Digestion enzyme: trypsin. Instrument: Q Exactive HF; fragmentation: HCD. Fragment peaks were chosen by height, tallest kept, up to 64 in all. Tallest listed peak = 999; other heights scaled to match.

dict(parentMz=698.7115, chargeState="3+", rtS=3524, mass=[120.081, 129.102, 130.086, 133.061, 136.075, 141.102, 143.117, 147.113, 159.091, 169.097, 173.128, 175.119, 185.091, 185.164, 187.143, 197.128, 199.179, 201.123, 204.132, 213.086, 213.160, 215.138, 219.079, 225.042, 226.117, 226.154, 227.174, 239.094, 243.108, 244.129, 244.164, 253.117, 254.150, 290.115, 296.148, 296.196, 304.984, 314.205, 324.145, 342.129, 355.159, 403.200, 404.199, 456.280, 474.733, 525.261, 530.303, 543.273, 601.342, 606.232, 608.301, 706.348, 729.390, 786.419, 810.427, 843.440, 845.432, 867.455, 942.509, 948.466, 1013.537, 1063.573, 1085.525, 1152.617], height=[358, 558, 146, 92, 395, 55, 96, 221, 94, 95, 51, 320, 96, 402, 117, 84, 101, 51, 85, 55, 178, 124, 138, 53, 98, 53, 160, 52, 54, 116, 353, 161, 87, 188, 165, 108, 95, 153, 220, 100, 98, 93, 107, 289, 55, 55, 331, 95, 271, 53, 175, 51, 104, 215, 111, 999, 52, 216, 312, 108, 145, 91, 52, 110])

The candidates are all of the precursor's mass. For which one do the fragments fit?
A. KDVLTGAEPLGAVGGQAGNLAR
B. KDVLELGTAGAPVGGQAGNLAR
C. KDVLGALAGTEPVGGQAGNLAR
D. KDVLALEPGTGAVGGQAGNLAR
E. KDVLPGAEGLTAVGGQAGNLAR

E
Ion matches (b and y): 11 for A, 10 for B, 10 for C, 11 for D and 13 for E.

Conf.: almost certain
Identified fragments: 175.12 (y1) | 530.30 (y5) | 601.34 (y6) | 729.39 (y7) | 786.42 (y8) | 843.44 (y9) | 942.51 (y10) | 1013.54 (y11) | 244.13 (b2) | 456.28 (b4) | 810.43 (b8) | 867.46 (b9) | 1152.62 (b12) | 226.12 (b2-H2O) | 1063.57 (b11-H2O) | 243.11 (int. GGQ) | 355.16 (int. PGAE) | 525.26 (int. PGAEGL)